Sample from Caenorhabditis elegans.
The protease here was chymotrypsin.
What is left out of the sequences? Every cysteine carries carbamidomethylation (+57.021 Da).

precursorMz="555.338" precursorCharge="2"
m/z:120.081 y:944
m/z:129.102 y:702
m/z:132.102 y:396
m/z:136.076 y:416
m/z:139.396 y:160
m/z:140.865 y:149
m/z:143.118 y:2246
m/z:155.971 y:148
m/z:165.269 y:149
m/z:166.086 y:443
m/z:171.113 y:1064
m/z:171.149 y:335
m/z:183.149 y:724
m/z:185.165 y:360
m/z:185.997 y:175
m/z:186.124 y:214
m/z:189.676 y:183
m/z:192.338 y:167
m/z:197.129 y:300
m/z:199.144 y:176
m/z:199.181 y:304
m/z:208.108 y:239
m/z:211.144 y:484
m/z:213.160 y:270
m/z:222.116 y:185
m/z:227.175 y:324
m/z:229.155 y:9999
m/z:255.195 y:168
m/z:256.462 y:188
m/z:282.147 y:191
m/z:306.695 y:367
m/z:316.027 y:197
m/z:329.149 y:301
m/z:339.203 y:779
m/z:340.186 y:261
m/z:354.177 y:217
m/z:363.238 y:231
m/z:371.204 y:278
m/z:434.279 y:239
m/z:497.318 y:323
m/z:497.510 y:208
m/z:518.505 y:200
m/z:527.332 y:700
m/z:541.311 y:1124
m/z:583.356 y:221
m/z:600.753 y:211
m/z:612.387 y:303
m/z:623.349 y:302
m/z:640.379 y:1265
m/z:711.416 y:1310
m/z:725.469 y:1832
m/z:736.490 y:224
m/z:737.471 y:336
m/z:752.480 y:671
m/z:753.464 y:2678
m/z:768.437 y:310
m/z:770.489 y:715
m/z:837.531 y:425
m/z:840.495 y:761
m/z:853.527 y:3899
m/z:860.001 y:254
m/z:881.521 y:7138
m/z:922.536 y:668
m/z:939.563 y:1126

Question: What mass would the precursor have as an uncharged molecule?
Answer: The calculation (m/z − 1.00728) × 2 returns 1108.661 Da.

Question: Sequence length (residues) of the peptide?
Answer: Its length is 10 residues.

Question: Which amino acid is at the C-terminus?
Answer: L/I (leucine or isoleucine).

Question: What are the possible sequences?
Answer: GIVDRVIQPL (0.99)

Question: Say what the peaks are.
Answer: 132.102 y1 | 229.155 y2 | 725.469 y6 | 363.238 y6^2 | 840.495 y7 | 939.563 y8 | 171.113 b2 | 541.311 b5 | 640.379 b6 | 753.464 b7 | 881.521 b8 | 211.144 y2-H2O | 339.203 y3-H2O | 340.186 y3-NH3 | 922.536 y8-NH3 | 623.349 b6-NH3 | 143.118 a2 | 612.387 a6 | 853.527 a8 | 185.165 int. IV-CO | 213.160 int. IV | 371.204 int. VDR | 497.318 int. RVIQ

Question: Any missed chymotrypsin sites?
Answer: None present.

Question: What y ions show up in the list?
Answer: y1, y2, y6, y7 and y8.

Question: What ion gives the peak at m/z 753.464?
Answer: The ion b7 gives the peak at m/z 753.464; it corresponds to the first 7 residues (GIVDRVI), charge 1+.